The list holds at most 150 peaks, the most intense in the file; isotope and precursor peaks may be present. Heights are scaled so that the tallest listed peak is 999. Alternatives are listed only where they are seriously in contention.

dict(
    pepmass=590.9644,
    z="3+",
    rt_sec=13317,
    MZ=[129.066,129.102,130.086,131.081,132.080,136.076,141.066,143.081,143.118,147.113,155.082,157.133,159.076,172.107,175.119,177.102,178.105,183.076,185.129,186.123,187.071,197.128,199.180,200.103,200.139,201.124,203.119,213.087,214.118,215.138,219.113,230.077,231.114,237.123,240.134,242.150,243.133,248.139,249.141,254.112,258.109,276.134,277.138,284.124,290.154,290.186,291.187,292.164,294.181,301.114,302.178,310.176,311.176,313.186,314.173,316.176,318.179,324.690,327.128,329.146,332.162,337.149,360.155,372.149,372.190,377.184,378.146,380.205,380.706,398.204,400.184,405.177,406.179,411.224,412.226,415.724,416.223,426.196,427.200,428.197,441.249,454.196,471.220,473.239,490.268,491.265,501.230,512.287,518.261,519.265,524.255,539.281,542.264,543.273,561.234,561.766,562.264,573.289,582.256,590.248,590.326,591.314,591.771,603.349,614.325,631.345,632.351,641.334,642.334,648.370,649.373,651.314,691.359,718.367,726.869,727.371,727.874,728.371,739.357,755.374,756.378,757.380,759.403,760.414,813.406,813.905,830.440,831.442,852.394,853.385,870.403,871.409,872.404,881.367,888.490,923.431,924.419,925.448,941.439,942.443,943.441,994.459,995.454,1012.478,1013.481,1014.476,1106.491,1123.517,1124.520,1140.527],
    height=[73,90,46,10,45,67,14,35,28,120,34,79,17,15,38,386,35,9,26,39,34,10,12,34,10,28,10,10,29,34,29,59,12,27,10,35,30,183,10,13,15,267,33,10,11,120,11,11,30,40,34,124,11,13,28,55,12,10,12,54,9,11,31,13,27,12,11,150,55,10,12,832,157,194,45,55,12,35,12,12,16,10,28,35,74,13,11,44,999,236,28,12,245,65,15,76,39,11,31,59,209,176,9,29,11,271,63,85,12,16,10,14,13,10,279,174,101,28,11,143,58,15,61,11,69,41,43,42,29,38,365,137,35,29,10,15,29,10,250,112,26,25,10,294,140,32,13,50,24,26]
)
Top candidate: [Carbamidomethyl]-FAELIQAADNVMTYK, 65%
Measured neutral mass: 1769.871 Da
Ions assigned:
y1: 147.113
y2: 310.176
y3: 411.224
y4: 542.264
y5: 641.334
y6: 755.374
y7: 870.403
y8: 941.439
y8²⁺: 471.220
y9: 1012.478
y10: 1140.527
b2: 276.134
b3: 405.177
b4: 518.261
b5: 631.345
b6: 759.403
b7: 830.440
y1-H2O: 129.102
y1-NH3: 130.086
y2-H2O: 292.164
y4-H2O: 524.255
y7-H2O: 852.394
y8-H2O: 923.431
y8-NH3: 924.419
y9-H2O: 994.459
y10-NH3: 1123.517
y10-H2O²⁺: 561.766
b7-NH3: 813.406
a1: 177.102
a2: 248.139
a3: 377.184
a4: 490.268
a5: 603.349
int. AA: 143.081
int. AD-CO: 159.076
int. QA-CO: 172.107
int. NV-CO: 186.123
int. AD: 187.071
int. QA: 200.103
int. NV: 214.118
int. EL-CO: 215.138
int. DN: 230.077
int. VM: 231.114
int. IQ: 242.150
int. EL: 243.133
int. AAD: 258.109
int. ADN: 301.114
int. IQA: 313.186
int. AEL: 314.173
int. DNV: 329.146
int. VMT: 332.162
int. AADN: 372.149
int. ADNV: 400.184
immonium Y: 136.076
a1 isotope: 178.105
a2 isotope: 249.141
b2 isotope: 277.138
b3 isotope: 406.179
y3 isotope: 412.226
b4 isotope: 519.265
y10-H2O²⁺ isotope: 562.264
b5 isotope: 632.351
y5 isotope: 642.334
y6 isotope: 756.378
y6 2nd isotope: 757.380
b6 isotope: 760.414
b7 isotope: 831.442
y7 isotope: 871.409
y7 2nd isotope: 872.404
y8 isotope: 942.443
y8 2nd isotope: 943.441
y9-H2O isotope: 995.454
y9 isotope: 1013.481
y9 2nd isotope: 1014.476
y10-NH3 isotope: 1124.520

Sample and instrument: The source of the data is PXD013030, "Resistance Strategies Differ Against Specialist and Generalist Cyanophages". Proteins were cut into peptides with trypsin. Instrument: Q Exactive; fragmentation: HCD.